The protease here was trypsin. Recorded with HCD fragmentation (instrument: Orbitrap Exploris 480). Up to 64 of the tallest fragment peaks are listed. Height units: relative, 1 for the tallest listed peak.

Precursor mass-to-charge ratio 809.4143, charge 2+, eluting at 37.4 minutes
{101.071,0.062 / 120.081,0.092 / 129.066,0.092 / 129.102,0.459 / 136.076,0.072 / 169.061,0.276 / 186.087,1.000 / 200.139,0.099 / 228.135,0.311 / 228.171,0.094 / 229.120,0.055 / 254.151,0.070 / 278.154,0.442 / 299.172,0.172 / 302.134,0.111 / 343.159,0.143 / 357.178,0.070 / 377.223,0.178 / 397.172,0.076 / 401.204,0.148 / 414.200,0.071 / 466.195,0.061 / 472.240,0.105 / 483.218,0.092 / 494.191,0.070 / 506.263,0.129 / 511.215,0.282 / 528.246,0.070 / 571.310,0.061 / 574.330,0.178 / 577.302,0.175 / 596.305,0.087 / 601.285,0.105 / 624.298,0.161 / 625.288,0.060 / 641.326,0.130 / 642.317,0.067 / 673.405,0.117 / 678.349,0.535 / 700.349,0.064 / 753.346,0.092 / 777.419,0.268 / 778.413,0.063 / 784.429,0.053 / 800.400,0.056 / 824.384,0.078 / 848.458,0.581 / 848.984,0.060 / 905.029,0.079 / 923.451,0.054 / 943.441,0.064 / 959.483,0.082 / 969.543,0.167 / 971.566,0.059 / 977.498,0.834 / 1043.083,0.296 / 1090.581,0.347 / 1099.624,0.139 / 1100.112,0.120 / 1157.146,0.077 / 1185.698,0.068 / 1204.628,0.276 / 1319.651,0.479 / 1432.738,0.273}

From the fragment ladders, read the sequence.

The precursor is at m/z 809.4143, its charge is 2+, and its neutral mass is 1616.814 Da.

Starting from water plus a proton (19.018), the y series reads from the C-terminus:
y2 278.154: +259.136 = maybe K + M; order not shown
y3 377.223: +99.069 = V
y4 506.263: +129.040 = E
y5 577.302: +71.039 = A
y6 678.349: +101.047 = T
y7 777.419: +99.070 = V
y8 848.458: +71.039 = A
y9 977.498: +129.040 = E
y10 1090.581: +113.083 = L/I
y11 1204.628: +114.047 = N
y12 1319.651: +115.023 = D
y13 1432.738: +113.087 = L/I
From the end of the y ladder to the whole peptide (MH+): 185.08 = maybe A + N, or G + Q; order not shown

b series (read from the N-terminus; start 1.007, a proton):
b2 186.087: +185.080 = maybe A + N, or G + Q; order not shown
b3 299.172: +113.085 = L/I
b4 414.200: +115.028 = D
b5 528.246: +114.046 = N
b6 641.326: +113.080 = L/I

These singly charged ions give only part of the sequence: [185.080 Da]LDNLEAVTAEV[259.136 Da]. Any L could be I.

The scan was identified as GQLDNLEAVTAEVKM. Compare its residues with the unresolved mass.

185.080 Da is GQ, whose residues add up to 185.080.
259.136 Da is KM, whose residues add up to 259.135.
Peptide mass: 1616.808 Da (calculated).

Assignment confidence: 99%
What each peak is:
m/z 186.087: b2
m/z 977.498: y9
m/z 848.458: y8
m/z 678.349: y6
m/z 1319.651: y12
m/z 278.154: y2
m/z 1090.581: y10
m/z 228.135: int(NL)
m/z 511.215: b5-NH3
m/z 169.061: b2-NH3
m/z 1204.628: y11
m/z 1432.738: y13
m/z 777.419: y7
m/z 377.223: y3
m/z 577.302: y5
m/z 299.172: b3
m/z 624.298: b6-NH3
m/z 401.204: int(EAVT)
m/z 343.159: int(LDN)
m/z 641.326: b6
m/z 506.263: y4
m/z 302.134: int(TAE)
m/z 200.139: int(NL-CO)
m/z 228.171: int(VK)
m/z 753.346: b7-NH3
m/z 959.483: y9-H2O
m/z 824.384: b8-NH3
m/z 397.172: b4-NH3
m/z 414.200: b4
m/z 357.178: int(QLD)
m/z 528.246: b5
m/z 101.071: immonium Q
m/z 800.400: precursor-H2O++
m/z 229.120: int(LD)
m/z 923.451: b9-NH3